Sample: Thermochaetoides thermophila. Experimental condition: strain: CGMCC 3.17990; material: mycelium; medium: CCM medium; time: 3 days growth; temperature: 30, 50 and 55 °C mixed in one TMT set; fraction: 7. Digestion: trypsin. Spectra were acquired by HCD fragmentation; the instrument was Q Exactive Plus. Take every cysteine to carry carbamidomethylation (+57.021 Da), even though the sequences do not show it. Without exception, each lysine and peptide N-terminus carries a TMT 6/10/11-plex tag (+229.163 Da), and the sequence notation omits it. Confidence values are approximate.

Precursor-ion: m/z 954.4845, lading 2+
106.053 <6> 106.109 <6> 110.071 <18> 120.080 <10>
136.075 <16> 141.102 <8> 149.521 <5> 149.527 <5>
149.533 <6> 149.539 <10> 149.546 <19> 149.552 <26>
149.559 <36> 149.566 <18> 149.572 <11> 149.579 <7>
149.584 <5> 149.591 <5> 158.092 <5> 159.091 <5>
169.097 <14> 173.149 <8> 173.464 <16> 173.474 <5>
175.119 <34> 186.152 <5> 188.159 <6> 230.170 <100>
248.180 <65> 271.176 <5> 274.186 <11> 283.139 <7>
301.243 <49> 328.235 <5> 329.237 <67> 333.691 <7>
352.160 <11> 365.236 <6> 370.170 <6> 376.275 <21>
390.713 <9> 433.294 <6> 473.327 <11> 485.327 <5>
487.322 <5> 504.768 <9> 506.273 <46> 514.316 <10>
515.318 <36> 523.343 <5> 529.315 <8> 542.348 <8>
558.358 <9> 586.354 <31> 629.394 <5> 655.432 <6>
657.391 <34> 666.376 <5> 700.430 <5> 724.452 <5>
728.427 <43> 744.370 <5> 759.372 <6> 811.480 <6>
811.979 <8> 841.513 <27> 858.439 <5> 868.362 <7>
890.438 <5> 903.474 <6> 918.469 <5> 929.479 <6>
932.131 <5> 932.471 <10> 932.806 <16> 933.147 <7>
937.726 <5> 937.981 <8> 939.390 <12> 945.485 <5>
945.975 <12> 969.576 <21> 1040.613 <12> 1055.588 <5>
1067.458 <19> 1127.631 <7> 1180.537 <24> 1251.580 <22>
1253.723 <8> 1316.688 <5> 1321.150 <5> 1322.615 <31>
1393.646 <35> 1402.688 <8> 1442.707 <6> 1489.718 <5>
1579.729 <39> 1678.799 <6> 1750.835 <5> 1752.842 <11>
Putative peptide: VWAAALQASCDSMLR
How sure: 99%
PTMs: only the fixed ones; Chemical formula: C79[13C]4H135N22[15N]O24S2; Precursor error: -2.7 ppm; Bond coverage: 12 of 14; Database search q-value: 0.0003; Protein: Dihydroxyacetone kinase-like protein (CTHT_0061350, G0SFA4); Order taken from the database: C10-D11, M13-L14
Peak identities:
y1 +R	175.119
y4 +SML	506.273
y7 +SCD	868.362
y8 +A	939.390
y9 +Q	1067.458
y10 +L	1180.537
y11 +A	1251.580
y12 +A	1322.615
y13 +A	1393.646
y14 +W	1579.729
b1 +V	329.237
b2 +W	515.318
b3 +A	586.354
b4 +A	657.391
b5 +A	728.427
b6 +L	841.513
b7 +Q	969.576
b8 +A	1040.613
b9 +S	1127.631
b11 +CD	1402.688
b12 +S	1489.718
y1-NH3	158.092
y2-NH3	271.176
a1	301.243
a2	487.322
a3	558.358
a4	629.394
a5	700.430
precursor-H2O^2	945.485
precursor-NH3^2	945.975
imm(W)	159.091
whole tag	230.170
Apparently also in the isolation window: AALGLPADPAAELLK, charge 2, m/z 954.58; its peaks: y1 376.275, b3 485.327, b4 542.348, b5 655.432, y10 1253.723